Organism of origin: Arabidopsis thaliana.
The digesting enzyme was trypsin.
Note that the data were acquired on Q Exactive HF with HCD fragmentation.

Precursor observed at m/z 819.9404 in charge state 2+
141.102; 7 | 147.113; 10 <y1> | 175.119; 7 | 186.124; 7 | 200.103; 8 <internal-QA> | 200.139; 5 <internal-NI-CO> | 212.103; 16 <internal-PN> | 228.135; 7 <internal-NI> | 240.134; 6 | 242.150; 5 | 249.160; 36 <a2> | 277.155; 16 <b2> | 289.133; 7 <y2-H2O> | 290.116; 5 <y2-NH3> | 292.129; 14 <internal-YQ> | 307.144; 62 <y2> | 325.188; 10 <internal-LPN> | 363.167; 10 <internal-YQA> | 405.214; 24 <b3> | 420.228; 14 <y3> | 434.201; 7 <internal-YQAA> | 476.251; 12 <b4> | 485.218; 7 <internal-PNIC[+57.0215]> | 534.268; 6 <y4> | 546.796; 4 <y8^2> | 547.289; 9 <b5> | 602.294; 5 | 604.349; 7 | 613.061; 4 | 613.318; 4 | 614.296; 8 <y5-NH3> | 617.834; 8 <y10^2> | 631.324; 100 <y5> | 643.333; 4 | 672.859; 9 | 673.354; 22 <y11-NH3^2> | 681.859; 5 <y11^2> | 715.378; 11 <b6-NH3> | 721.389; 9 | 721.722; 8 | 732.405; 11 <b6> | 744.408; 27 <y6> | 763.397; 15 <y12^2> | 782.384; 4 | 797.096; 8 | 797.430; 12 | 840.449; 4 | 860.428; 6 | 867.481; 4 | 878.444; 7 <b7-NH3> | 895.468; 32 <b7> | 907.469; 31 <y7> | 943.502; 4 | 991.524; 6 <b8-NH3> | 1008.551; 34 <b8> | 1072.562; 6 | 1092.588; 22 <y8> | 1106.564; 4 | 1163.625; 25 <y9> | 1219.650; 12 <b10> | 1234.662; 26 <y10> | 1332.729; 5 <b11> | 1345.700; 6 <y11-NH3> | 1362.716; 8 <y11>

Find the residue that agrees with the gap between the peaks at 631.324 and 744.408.
Observed difference: 113.084. Matching residue: leucine or isoleucine (L/I). Residue mass: 113.084.

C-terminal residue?
K = lysine.

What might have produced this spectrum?
IYQAAK[+57.0215]YLPNIC[+57.0215]K
Confidence: 0.90

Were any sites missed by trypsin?
No site was missed.

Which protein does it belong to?
2S seed storage protein 4 (AT2S4, P15460), residues 136 to 148; it is shared, with other genes numbering 1.

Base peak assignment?
The peak at m/z 631.324 belongs to y5, i.e. the last 5 residues (PNICK), charge 1+.